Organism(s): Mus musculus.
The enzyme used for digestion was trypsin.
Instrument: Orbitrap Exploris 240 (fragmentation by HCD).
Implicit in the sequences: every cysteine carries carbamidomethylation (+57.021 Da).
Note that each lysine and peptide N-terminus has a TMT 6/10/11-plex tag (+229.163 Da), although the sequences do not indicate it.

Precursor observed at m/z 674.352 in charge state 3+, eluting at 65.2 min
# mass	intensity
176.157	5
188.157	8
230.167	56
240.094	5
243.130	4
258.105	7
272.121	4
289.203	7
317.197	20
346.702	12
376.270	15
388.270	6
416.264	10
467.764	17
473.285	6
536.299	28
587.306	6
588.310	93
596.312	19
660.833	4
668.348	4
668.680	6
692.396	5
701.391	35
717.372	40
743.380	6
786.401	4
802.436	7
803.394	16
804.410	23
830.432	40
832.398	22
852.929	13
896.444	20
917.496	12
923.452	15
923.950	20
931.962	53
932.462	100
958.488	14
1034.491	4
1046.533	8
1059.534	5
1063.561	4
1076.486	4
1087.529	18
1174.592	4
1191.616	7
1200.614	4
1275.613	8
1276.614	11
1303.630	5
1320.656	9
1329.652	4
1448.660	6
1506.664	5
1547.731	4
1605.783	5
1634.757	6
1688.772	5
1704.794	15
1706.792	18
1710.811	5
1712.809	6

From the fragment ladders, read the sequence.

Precursor (3+) at m/z 674.352: neutral mass 2020.034 Da.

y series, read from the C-terminus, beginning at water plus a proton (19.018):
y1 376.270: +357.252 = K(+229.16)
y2 536.299: +160.029 = C(+57.02)
y3 692.396: +156.097 = R
y? 1063.561: +371.165 = a stretch of undetermined residues
y? 1191.616: +128.055 = Q
y? 1320.656: +129.040 = E
y? 1605.783: +285.127 = a gap that may be E + R (this step gives no order)
Intact peptide (MH+) less the final y ion: 415.26 = a gap that may be W, or S + V, after taking off the terminal +229.16 (this step gives no order)

In the b series, reading runs from the N-terminus and begins at a proton (1.007):
b1 317.197: +316.190 = S with the terminal +229.16
b2 416.264: +99.067 = V
b3 473.285: +57.021 = G
b4 588.310: +115.025 = D
b5 701.391: +113.081 = L/I
b6 830.432: +129.041 = E
b7 958.488: +128.056 = Q
b8 1087.529: +129.041 = E
b9 1200.614: +113.085 = L/I
b10 1329.652: +129.038 = E
Mass difference, last b ion to MH+ minus H2O: 673.38 = a stretch of undetermined residues

Answer: the peptide is SVGDIEQELERCK, with calculated mass 2020.066 Da. The masses do not tell L from I, so that choice is not read from the ladders.

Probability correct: 0.99
Peak identities:
- tag ion, 230.167
- internal-EQ-H2O, 240.094
- internal-IE, 243.130
- internal-EQ, 258.105
- internal-VGD, 272.121
- a1+, 289.203
- b1+, 317.197
- y3++, 346.702
- y1+, 376.270
- a2+, 388.270
- b2+, 416.264
- y5++, 467.764
- b3+, 473.285
- y2+, 536.299
- y7-H2O++, 587.306
- b4+, 588.310
- y7++, 596.312
- y8++, 660.833
- p-H2O+++, 668.348
- p-NH3+++, 668.680
- y3+, 692.396
- b5+, 701.391
- y9++, 717.372
- b11++, 743.380
- a6+, 802.436
- y11++, 803.394
- y4-NH3+, 804.410
- b6+, 830.432
- y12++, 852.929
- y5-NH3+, 917.496
- b7+, 958.488
- y6-NH3+, 1046.533
- a8+, 1059.534
- y6+, 1063.561
- b8+, 1087.529
- y7-NH3+, 1174.592
- y7+, 1191.616
- b9+, 1200.614
- y8-NH3+, 1303.630
- y8+, 1320.656
- b10+, 1329.652
- y11+, 1605.783